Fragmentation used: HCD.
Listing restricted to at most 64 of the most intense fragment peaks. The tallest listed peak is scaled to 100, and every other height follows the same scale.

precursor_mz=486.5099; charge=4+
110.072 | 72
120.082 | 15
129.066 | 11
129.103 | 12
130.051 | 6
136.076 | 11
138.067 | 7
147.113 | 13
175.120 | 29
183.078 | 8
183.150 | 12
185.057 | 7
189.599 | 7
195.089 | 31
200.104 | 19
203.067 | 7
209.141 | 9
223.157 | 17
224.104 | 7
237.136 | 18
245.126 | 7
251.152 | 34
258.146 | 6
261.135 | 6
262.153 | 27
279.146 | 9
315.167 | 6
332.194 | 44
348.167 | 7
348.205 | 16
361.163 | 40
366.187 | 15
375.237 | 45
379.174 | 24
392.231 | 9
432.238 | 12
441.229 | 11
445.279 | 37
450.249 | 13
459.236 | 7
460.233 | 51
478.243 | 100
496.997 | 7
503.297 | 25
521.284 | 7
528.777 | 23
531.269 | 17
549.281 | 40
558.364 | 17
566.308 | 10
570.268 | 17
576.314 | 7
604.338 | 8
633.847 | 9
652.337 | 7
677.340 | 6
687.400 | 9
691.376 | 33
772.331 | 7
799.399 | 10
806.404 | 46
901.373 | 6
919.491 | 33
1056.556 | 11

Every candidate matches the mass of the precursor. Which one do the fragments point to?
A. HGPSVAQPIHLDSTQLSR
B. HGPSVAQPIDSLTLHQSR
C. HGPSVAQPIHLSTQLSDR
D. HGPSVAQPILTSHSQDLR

The answer is A.

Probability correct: 99%
Explained peaks: y1 = 175.120; y2 = 262.153; y3 = 375.237; y4 = 503.297; y5 = 604.338; y6 = 691.376; y7 = 806.404; y8 = 919.491; y9 = 1056.556; y9(2+) = 528.777; y11(2+) = 633.847; b2 = 195.089; b4 = 379.174; b5 = 478.243; b6 = 549.281; b7 = 677.340; y2-17 = 245.126; y10-18(2+) = 576.314; b4-18 = 361.163; b5-18 = 460.233; b6-18 = 531.269; a5 = 450.249; a6 = 521.284; internal-DS-18 = 185.057; internal-AQ = 200.104; internal-DS = 203.067; internal-IH-28 = 223.157; internal-IH = 251.152; internal-SVA = 258.146; internal-PIH = 348.205; H immonium = 110.072